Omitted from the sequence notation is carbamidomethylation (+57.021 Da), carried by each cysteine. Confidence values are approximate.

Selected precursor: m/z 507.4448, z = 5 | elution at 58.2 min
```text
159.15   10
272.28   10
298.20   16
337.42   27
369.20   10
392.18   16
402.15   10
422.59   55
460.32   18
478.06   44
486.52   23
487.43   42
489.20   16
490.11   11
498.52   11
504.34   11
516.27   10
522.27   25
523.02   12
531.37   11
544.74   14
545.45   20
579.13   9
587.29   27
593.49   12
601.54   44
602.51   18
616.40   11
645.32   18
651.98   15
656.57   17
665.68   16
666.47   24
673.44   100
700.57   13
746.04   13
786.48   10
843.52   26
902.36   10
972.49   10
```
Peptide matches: {"CHAFEKEWLECAEGIGELRAK": "99%"}
Elemental formula: C110H169N31O34S2; Explained intensity: 58%; Cleavages seen: 14 of 20; Protein: NADH dehydrogenase [ubiquinone] iron-sulfur protein 5 (NDUFS5, A0A6J0UDM3); Species: Pogona vitticeps; Precursor neutral mass: 2532.188 Da
Peak labels:
487.43  y4
616.40  y5 +E
673.44  y6 +G
337.42  y6^2
786.48  y7 +I
843.52  y8 +G
422.59  y8^2
972.49  y9 +E
522.27  y10^2 +A
402.15  y11^3 +C
298.20  b2 +CH
369.20  b3 +A
516.27  b4 +F
645.32  b5 +E
902.36  b7 +KE
601.54  b9^2 +WL
746.04  b11^2 +EC
593.49  y11-H2O^2
544.74  b8^2 or y14^3
159.15  imm(W)

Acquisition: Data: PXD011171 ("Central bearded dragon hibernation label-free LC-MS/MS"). The specimen is from Pogona vitticeps. The proteins were cleaved with trypsin. Measured on Orbitrap Fusion Lumos. Fragment tolerance: 0.5 m/z.